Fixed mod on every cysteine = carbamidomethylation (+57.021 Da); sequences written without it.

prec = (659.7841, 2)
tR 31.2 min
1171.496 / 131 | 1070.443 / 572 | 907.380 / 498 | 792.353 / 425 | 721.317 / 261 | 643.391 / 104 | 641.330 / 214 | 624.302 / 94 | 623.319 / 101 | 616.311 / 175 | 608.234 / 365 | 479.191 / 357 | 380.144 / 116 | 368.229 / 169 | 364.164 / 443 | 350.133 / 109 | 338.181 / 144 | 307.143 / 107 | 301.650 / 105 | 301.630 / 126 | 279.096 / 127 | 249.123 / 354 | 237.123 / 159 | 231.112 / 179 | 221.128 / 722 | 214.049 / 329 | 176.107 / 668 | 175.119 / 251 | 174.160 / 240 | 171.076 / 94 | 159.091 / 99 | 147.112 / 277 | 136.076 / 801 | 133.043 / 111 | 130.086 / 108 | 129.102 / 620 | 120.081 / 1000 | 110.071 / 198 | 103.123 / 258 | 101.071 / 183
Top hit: FTYN[Deamidated]ALEDGCK [0.99]
Calculated mass: 1317.5547 Da; Mass error: -0.8 ppm; Share of listed intensity explained: 67%; Bonds covered: 10 of 10; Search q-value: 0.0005; Order not fixed by the main ion series: none
Fragment assignments: y1 (147.112); y2 (307.143); y3 (364.164); y4 (479.191); y5 (608.234); y6 (721.317); y7 (792.353); y8 (907.380); y9 (1070.443); y10 (1171.496); b2 (249.123); y1-H2O (129.102); y1-NH3 (130.086); b2-H2O (231.112); a2 (221.128); int. YN[Deamidated] (279.096); int. YN[Deamidated]A (350.133); int. TYN[Deamidated] (380.144); imm. F (120.081); imm. C(cam) (133.043); imm. Y (136.076)

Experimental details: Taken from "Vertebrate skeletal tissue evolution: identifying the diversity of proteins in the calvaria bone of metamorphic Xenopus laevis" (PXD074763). Sample: Xenopus laevis. The sample: material: calvaria bone (frontoparietal); time: stage NF60 (metamorphic tadpole). Protein digestion was performed with trypsin. The instrument was Q Exactive HF-X, and the fragmentation method was HCD.